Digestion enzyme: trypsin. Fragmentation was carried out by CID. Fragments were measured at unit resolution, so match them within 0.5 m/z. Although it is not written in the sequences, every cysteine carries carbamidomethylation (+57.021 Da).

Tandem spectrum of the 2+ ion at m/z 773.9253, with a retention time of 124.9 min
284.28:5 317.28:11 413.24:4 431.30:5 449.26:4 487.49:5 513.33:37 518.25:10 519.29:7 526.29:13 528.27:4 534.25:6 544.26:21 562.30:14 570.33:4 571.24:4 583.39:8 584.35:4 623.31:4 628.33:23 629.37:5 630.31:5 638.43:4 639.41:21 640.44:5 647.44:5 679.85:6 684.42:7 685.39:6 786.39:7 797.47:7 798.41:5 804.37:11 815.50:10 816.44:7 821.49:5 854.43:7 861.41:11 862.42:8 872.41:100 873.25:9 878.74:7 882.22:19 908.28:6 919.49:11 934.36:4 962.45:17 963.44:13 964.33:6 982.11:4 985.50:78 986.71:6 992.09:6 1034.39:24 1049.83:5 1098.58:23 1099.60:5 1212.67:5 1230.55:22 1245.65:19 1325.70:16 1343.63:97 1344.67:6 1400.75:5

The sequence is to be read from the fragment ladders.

The precursor's neutral mass is 1545.836 Da, given m/z 773.9253 and charge 2+.

The y ions, taken from the C-terminus, build up from water plus a proton (19.018):
y ion 317.28: +298.26 = an unassigned stretch
y ion 513.33: +196.05 = a gap that may be P + V (this step gives no order)
y ion 628.33: +115.00 = D
y ion 872.41: +244.08 = a gap that may be D + E, or F + P, or L/I + M, or M(+15.99) + P (this step gives no order)
y ion 985.50: +113.09 = L/I
y ion 1098.58: +113.08 = L/I
y ion 1245.65: +147.07 = F
Mass difference, last y ion to MH+: 301.19 = a gap that may be D + W (this step gives no order)

Reading from the N-terminal end, the b series starts at a proton (1.007):
b ion 449.26: +448.25 = an unassigned stretch
b ion 562.30: +113.04 = L/I
b ion 804.37: +242.07 = a gap that may be E + L/I, or K/Q + N (this step gives no order)
b ion 919.49: +115.12 = D
b ion 1034.39: +114.90 = D
b ion 1230.55: +196.16 = a gap that may be P + V (this step gives no order)
b ion 1343.63: +113.08 = L/I
b ion 1400.75: +57.12 = G
From the final b ion to the whole peptide (MH+ minus water): 128.08 = K/Q

Between the cleavages of b 804.37 and y 872.41, by the precursor mass: 128.93 = E

From these steps alone: [301.19 Da]FLLEDD[196.16 Da]LG(K/Q). Read L as L or I.

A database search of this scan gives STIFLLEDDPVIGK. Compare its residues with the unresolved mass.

- STI: calculated 301.164, observed 301.19
- PV: calculated 196.121, observed 196.16
Peptide mass: 1545.829 Da (calculated).

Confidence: confident, 99%
Fragment matches:
y3	317.28
y5	513.33
y6	628.33
y8	872.41
y9	985.50
y10	1098.58
y11	1245.65
y11++	623.31
y12++	679.85
b4	449.26
b5	562.30
b7	804.37
b8	919.49
b9	1034.39
b11	1230.55
b12	1343.63
b13	1400.75
y8-H2O	854.43
b3-H2O	284.28
b4-H2O	431.30
b5-H2O	544.26
b7-H2O	786.39
b11-H2O	1212.67
b12-H2O	1325.70
a5	534.25
a6	647.44
y6 iso1	629.37
y8 iso1	873.25
y10 iso1	1099.60
b12 iso1	1344.67